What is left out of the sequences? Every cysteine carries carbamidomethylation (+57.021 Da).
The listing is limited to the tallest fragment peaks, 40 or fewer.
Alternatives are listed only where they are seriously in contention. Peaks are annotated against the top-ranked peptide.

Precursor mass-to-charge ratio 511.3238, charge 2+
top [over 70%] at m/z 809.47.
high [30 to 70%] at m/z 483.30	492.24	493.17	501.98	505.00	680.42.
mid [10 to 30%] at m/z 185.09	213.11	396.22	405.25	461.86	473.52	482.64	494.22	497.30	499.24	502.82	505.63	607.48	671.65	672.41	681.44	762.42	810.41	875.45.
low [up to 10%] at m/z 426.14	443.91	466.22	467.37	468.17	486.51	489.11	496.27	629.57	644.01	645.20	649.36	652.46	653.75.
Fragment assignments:
680.42 → y(6)+
809.47 → y(7)+ +E
405.25 → y(7)++
461.86 → y(8)++ +L
213.11 → b(2)+ +VL
649.36 → b(6)+
762.42 → b(7)+ +L
875.45 → b(8)+ +I
185.09 → a(2)+
501.98 → precursor-H2O++
681.44 → y(6)+ iso1
810.41 → y(7)+ iso1
Likeliest peptide: VLEGIHLIK
Confidence: confident, 99%
Mods: none
Chemical formula: C48H84N12O12
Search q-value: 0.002

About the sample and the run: The sample: run type: standard; material: synthetic tryptic peptide pool. Which instrument and fragmentation? Orbitrap Fusion ETD and CID. Low-resolution MS/MS; allow 0.5 m/z on fragment masses. The peptides are synthetic standards.